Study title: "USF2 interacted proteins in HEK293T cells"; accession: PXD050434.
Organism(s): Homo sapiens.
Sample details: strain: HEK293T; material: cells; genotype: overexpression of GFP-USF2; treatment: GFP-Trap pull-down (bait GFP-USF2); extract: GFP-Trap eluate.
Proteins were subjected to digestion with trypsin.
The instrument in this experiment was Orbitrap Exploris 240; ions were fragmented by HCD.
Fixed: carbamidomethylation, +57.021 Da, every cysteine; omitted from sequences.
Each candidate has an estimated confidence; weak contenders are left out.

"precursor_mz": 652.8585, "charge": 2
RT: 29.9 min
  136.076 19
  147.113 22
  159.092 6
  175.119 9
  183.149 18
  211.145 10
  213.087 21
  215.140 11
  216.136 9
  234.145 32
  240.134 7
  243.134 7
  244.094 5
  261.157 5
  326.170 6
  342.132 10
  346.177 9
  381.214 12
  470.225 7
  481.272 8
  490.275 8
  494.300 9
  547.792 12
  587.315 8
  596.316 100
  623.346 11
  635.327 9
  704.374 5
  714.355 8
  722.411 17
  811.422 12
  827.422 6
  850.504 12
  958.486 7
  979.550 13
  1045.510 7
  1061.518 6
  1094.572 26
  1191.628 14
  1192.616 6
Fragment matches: {"147.113": "y1", "234.145": "y2", "381.214": "y3", "494.300": "y4", "623.346": "y5", "722.411": "y6", "850.504": "y7", "979.550": "y8", "490.275": "y8++", "1094.572": "y9", "547.792": "y9++", "1191.628": "y10", "596.316": "y10++", "211.145": "b2", "326.170": "b3", "811.422": "b7", "216.136": "y2-H2O", "481.272": "y8-H2O++", "587.315": "y10-H2O++", "183.149": "a2", "213.087": "int(PD)", "215.140": "int(EL-CO)", "243.134": "int(EL)", "342.132": "int(PDE)", "470.225": "int(PDEK)"}
Call: LPDEKVELFSK
Confidence in the match: 0.99
Mods: none
Precursor error: +0.1 ppm
Explained intensity: 79%
Bond coverage: 10 of 10
Organism: Homo sapiens
Residues whose order the peaks leave open: none